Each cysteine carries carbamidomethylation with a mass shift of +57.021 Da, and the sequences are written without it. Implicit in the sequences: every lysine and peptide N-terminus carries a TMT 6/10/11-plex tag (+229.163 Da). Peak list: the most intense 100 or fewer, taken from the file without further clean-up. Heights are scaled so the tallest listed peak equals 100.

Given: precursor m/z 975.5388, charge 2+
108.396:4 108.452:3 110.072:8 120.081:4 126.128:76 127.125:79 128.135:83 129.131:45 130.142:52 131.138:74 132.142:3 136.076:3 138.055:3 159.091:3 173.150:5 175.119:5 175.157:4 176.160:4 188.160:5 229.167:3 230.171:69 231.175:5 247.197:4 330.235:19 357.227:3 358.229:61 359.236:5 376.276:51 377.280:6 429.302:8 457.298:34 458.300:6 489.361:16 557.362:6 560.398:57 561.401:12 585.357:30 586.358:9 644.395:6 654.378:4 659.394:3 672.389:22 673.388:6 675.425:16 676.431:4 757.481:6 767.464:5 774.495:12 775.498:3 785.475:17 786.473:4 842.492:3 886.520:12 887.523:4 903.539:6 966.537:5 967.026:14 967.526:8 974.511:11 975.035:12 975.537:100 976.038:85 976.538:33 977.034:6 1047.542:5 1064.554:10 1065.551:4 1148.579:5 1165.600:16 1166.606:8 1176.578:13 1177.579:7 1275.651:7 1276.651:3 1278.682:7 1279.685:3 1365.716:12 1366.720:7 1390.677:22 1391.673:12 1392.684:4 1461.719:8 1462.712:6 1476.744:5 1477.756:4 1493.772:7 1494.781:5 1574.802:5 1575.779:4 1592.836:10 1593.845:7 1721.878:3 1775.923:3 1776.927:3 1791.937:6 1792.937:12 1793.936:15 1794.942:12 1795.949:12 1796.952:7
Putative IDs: no peptide assigned

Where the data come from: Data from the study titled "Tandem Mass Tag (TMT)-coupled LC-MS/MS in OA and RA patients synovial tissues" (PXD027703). The sample is from Homo sapiens. Experimental condition: run type: fraction series; material: synovial tissue; mixed groups: rheumatoid arthritis pools and osteoarthritis pools; extract: high pH reversed-phase peptide fraction. Protease for the digest: trypsin. Instrument: Q Exactive; fragmentation: HCD.